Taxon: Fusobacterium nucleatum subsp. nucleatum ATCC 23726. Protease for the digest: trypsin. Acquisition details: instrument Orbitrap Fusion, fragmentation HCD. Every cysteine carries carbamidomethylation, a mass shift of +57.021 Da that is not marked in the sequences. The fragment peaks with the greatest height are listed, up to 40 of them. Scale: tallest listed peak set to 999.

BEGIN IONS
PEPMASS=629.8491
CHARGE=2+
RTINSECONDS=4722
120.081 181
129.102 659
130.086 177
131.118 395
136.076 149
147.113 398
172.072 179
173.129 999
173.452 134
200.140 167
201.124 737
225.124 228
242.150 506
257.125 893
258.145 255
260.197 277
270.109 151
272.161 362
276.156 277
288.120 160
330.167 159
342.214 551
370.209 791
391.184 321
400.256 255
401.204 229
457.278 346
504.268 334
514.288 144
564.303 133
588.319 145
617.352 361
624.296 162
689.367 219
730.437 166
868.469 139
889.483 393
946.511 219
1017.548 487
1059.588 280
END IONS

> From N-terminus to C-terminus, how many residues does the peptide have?
Peptide length = 11 residues.

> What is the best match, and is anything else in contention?
IQASEILLDEK (0.99)

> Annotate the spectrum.
147.113,y1
276.156,y2
391.184,y3
504.268,y4
617.352,y5
730.437,y6
946.511,y8
1017.548,y9
242.150,b2
129.102,y1-H2O
130.086,y1-NH3
258.145,y2-H2O
564.303,y10-H2O^2+
225.124,b2-NH3
270.109,int ASE-H2O
288.120,int ASE
330.167,int SEI
401.204,int ASEI
Further peaks fit a co-eluting peptide: TVAVSLTMGPGVK, charge 2, m/z 630.35; its peaks: b2 201.124, b3 272.161, y4 400.256, y5 457.278, y6 588.319, y7 689.367, y9 889.483, y11 1059.588